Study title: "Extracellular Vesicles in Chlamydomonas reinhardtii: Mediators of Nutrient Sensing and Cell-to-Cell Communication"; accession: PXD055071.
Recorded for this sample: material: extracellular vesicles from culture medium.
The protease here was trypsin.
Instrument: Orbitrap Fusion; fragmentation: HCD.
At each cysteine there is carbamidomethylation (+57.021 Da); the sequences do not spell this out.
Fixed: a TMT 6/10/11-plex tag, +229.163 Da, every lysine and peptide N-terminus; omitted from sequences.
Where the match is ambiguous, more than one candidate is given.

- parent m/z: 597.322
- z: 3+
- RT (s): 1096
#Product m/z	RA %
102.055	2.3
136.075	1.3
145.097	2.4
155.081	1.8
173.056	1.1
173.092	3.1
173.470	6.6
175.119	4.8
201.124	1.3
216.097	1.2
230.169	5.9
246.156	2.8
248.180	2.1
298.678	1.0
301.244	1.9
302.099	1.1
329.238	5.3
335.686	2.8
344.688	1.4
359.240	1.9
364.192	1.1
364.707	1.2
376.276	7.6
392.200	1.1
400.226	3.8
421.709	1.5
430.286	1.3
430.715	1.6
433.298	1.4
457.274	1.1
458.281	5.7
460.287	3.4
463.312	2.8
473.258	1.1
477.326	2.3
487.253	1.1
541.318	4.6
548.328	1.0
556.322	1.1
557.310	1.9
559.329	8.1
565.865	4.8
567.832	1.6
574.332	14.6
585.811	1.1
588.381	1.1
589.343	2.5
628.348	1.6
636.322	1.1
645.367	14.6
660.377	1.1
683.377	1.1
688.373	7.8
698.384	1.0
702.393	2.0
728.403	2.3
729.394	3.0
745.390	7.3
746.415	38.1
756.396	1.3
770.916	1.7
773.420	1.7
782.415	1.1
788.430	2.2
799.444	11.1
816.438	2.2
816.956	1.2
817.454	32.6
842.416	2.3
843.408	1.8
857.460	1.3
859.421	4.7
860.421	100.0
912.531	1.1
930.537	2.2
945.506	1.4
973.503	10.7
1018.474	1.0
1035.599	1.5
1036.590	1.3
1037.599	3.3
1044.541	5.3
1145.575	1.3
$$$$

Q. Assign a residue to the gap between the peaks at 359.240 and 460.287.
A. The match is threonine (T): gap 101.047, residue mass 101.048.

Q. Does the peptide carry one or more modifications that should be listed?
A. None.

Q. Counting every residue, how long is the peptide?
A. 15 amino acid residues.

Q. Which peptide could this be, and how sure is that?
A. VETEGDIATANTLAR
Confidence: confident
Alternatives: nothing close

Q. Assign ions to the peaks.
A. 102.055 immonium E, 145.097 int(AT-28), 155.081 int(AT-18), 173.056 int(GD), 173.092 int(AT), 175.119 y(1), 216.097 int(NT), 230.169 tag ion, 246.156 y(2), 301.244 a(1), 302.099 int(EGD), 329.238 b(1), 359.240 y(3), 364.707 y(7)-18^2, 400.226 y(8)-18^2, 430.286 a(2), 458.281 b(2), 460.287 y(4), 541.318 b(3)-18, 556.322 y(5)-18, 559.329 b(3), 574.332 y(5), 645.367 y(6), 660.377 a(4), 688.373 b(4), 728.403 y(7)-18, 729.394 y(7)-17, 745.390 b(5), 746.415 y(7), 799.444 y(8)-18, 817.454 y(8), 842.416 b(6)-18, 860.421 b(6), 912.531 y(9)-18, 930.537 y(9), 945.506 a(7), 973.503 b(7), 1044.541 b(8)